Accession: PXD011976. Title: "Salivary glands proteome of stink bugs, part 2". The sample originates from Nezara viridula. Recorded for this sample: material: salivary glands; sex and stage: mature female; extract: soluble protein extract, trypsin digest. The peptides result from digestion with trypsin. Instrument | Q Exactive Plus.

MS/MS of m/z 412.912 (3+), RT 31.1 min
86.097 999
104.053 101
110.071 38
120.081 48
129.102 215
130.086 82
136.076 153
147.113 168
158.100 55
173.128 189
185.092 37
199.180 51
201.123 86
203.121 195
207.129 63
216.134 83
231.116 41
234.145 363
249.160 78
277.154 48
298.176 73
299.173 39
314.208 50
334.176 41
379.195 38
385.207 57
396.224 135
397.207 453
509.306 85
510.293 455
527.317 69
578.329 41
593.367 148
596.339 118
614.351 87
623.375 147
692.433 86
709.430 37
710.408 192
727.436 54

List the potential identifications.
KTPSLSLLYSK
Reliability: secure

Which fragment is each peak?
86.097 (immonium L/I), 129.102 (y1-H2O), 130.086 (y1-NH3), 136.076 (immonium Y), 147.113 (y1), 173.128 (internal SL-CO), 185.092 (internal PS), 201.123 (internal SL), 216.134 (y2-H2O), 234.145 (y2), 249.160 (internal LY-CO), 277.154 (internal LY), 298.176 (internal PSL), 314.208 (internal LSL), 379.195 (y3-H2O), 385.207 (internal PSLS), 396.224 (b4-H2O), 397.207 (y3), 509.306 (b5-H2O), 510.293 (y4), 527.317 (b5), 596.339 (b6-H2O), 614.351 (b6), 623.375 (y5), 709.430 (b7-H2O), 710.408 (y6), 727.436 (b7)

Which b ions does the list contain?
b5, b6 and b7.

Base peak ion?
m/z 86.097 = immonium L/I; the immonium ion of leucine or isoleucine.

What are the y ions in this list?
y1, y2, y3, y4, y5 and y6.